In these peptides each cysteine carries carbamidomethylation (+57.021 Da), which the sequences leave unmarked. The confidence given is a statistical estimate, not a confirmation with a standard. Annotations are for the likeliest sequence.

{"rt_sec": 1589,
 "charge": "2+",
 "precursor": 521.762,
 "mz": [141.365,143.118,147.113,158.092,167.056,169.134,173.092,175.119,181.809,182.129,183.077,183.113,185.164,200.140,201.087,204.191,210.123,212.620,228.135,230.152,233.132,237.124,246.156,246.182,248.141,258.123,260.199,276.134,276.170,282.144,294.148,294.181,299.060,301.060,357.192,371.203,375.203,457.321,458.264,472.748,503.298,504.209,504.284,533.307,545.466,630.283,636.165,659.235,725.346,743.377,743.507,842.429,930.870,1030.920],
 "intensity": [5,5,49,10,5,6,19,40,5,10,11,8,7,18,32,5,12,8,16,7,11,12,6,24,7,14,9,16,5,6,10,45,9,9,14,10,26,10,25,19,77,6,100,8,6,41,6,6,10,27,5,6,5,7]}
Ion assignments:
147.113	y1
173.092	a2
183.077	b2-H2O
201.087	b2
282.144	b3-H2O
371.203	y3
630.283	y6
842.429	y8
Putative IDs:
- EAVLGSDHSK (98%)
Mods: none
Formula: C43H71N13O17
Backbone bonds with an ion: 4 of 9
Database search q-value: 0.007
Source protein: Signal transducer and activator of transcription (Stat2, Q5XI26)
Position in protein: 46-55
Protein's organism: Rattus norvegicus
Residues the ladder does not order: E1-A2, V3-L4, G5-D7, H8-S9

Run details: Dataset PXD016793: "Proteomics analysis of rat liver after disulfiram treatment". Organism: Rattus norvegicus. Sample conditions: strain: Sprague-Dawley; material: liver; treatment: none (standard diet alone); dose: 0 mg/kg body weight; medium: standard diet; time: 12 weeks. Proteins were cut into peptides with trypsin. Instrument: Q Exactive; fragmentation: HCD.